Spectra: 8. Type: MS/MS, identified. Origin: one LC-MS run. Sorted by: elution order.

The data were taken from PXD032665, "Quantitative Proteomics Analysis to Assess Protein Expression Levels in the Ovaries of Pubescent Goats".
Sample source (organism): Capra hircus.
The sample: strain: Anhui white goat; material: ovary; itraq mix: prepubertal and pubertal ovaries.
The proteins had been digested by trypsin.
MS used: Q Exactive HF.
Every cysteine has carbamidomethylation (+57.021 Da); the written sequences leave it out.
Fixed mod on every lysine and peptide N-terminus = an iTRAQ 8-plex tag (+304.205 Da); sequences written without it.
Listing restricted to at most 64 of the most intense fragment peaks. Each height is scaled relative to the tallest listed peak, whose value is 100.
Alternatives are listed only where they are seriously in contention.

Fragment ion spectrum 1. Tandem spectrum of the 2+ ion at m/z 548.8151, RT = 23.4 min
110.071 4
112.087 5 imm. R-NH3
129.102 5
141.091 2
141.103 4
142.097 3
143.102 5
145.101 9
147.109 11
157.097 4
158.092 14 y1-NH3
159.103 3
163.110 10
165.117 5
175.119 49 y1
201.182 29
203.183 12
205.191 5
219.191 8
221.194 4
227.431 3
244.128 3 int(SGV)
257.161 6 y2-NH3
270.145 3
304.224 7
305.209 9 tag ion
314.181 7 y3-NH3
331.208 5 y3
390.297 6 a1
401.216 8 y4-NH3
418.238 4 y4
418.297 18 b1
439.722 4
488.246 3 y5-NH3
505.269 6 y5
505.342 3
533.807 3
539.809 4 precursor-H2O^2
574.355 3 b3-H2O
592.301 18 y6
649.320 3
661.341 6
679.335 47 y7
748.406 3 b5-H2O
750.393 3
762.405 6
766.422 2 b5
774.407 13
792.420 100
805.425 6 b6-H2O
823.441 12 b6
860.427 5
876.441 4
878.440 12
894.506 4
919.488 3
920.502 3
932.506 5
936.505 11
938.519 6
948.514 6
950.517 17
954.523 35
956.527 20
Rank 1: LSSSSGVR
Est. probability: 99%
Explained intensity: 37% | Measured neutral mass: 1095.616 Da

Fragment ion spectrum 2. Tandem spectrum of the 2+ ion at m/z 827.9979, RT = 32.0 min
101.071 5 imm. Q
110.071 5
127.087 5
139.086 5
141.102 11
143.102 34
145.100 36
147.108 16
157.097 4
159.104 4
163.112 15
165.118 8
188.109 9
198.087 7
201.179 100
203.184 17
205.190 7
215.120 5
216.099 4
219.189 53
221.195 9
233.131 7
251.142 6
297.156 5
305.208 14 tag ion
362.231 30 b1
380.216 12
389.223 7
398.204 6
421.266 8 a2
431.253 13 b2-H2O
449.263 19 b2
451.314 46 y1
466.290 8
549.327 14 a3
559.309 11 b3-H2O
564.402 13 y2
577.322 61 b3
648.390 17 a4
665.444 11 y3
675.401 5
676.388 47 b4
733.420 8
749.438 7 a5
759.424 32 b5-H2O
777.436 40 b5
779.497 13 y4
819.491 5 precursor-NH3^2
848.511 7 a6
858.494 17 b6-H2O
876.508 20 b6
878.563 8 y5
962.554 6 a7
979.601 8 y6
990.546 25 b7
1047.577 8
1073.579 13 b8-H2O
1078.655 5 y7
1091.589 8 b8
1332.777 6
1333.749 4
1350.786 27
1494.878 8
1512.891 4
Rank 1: GSQVTVNTLK
Est. probability: 99%
Explained intensity: 52% | Measured neutral mass: 1653.981 Da

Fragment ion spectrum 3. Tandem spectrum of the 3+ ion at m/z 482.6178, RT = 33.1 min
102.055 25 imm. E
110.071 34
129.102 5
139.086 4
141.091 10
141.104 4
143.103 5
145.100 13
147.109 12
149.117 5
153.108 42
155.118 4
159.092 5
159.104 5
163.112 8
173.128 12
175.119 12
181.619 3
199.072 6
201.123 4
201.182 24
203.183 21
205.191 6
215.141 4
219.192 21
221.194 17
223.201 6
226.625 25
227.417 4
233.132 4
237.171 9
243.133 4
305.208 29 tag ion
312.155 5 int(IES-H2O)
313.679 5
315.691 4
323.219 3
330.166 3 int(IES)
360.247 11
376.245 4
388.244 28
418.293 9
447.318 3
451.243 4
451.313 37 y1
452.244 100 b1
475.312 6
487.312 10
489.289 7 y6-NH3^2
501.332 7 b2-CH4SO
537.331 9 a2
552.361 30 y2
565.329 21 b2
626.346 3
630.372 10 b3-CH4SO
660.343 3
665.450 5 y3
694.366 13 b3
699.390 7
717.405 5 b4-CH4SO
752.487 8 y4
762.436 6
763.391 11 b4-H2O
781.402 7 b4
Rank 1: M(+15.99)IESLTK
Est. probability: 99%
Explained intensity: 43% | Measured neutral mass: 1444.832 Da

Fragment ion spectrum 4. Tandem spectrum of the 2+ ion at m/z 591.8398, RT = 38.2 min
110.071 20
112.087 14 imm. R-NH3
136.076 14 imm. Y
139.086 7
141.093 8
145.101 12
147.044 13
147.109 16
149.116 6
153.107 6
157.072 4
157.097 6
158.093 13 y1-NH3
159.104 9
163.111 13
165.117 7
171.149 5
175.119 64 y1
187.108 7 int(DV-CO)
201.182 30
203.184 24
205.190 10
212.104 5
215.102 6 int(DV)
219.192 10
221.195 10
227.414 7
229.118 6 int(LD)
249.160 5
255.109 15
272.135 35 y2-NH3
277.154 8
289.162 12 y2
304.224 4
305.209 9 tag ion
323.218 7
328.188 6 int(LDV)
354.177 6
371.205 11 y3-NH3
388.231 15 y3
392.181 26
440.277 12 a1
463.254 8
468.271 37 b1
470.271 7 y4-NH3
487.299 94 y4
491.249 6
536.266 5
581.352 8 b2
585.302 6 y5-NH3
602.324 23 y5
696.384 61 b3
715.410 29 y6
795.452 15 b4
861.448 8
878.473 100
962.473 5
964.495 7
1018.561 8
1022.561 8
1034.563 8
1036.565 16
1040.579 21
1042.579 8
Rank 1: YLDVVNR
Est. probability: 99%
Explained intensity: 50% | Measured neutral mass: 1181.665 Da

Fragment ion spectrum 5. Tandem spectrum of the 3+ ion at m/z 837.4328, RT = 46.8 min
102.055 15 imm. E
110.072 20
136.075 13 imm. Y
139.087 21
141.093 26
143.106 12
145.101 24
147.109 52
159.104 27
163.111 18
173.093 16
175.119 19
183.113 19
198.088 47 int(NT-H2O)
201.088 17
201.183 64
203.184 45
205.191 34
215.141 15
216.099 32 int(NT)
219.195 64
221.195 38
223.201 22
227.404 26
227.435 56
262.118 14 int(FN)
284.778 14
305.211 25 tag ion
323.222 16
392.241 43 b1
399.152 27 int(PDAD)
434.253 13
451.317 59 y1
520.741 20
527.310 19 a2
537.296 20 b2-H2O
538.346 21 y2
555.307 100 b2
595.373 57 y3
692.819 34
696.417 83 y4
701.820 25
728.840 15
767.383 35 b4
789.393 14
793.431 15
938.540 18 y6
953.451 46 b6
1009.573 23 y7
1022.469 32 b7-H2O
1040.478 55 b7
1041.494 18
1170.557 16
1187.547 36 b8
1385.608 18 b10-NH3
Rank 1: SYPDADSFNTVAEITGSK
Est. probability: 99%
Explained intensity: 50% | Measured neutral mass: 2509.277 Da

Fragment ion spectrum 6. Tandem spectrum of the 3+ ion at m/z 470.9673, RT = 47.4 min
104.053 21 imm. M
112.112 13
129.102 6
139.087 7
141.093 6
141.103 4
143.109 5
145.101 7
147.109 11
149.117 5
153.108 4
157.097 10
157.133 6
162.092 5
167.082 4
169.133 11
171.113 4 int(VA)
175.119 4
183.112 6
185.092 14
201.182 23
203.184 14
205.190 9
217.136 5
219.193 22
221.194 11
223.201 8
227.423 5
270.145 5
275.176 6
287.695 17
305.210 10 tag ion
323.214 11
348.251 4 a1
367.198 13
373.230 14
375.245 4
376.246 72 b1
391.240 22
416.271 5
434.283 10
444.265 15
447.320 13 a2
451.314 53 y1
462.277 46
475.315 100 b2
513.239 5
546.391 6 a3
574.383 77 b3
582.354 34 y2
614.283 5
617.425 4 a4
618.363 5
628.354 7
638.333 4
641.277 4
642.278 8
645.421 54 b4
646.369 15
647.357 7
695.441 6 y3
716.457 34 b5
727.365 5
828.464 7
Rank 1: AVVAALMK
Est. probability: 99%
Explained intensity: 52% | Measured neutral mass: 1409.880 Da

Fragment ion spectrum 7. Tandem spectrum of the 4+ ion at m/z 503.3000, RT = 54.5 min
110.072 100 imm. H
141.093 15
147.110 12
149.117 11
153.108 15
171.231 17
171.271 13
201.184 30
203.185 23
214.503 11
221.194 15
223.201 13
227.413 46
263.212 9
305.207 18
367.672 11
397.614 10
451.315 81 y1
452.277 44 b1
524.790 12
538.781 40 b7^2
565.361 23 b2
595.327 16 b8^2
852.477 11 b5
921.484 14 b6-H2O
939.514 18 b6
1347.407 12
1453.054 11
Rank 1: FLADTSHLLSAVK
Est. probability: 99%
Explained intensity: 53% | Measured neutral mass: 2009.171 Da

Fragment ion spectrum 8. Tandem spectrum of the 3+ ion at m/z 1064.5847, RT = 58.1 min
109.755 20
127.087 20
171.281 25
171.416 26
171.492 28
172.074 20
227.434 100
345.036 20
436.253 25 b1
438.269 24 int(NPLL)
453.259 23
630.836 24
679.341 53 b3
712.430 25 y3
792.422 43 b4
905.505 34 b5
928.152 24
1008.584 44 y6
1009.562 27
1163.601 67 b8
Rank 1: MENILSGNPLLNLTGPSQPQANFK
Est. probability: 90%
Explained intensity: 47% | Measured neutral mass: 3190.732 Da